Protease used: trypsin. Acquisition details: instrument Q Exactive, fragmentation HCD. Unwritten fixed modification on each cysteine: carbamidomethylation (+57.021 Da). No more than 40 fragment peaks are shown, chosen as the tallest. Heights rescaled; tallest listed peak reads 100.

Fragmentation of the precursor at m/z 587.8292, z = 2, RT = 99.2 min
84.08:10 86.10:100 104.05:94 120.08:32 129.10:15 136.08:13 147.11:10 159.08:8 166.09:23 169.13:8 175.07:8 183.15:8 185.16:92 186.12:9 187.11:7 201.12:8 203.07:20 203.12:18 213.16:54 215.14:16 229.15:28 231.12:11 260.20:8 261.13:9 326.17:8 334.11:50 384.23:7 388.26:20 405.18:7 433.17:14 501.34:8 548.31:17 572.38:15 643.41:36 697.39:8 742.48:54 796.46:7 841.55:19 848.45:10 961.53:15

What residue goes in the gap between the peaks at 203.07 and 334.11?
The residue mass of methionine (M) is 131.04, which matches the gap of 131.04.

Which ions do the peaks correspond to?
84.08 immonium K-NH3, 86.10 immonium L/I, 104.05 immonium M, 129.10 y1-H2O, 147.11 y1, 175.07 a2, 203.07 b2, 203.12 int MV-CO, 231.12 int MV, 260.20 y2, 334.11 b3, 388.26 y4, 405.18 a4, 433.17 b4, 501.34 y5, 572.38 y6, 643.41 y7, 742.48 y8, 841.55 y9

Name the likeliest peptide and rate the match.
{"SDMVVAAIGALK": "99%"}

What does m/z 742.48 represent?
The ion at m/z 742.48 is y8, corresponding to the last 8 residues (VAAIGALK), charge 1+.

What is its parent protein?
H15 domain-containing protein (NEMVEDRAFT_v1g198083, A7RJM2), residues 23 to 34 (not unique: other genes encoding it, 4).

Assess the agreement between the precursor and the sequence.
The error is +0.9 ppm relative to the theoretical m/z of 587.8286.

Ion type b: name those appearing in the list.
b2, b3 and b4.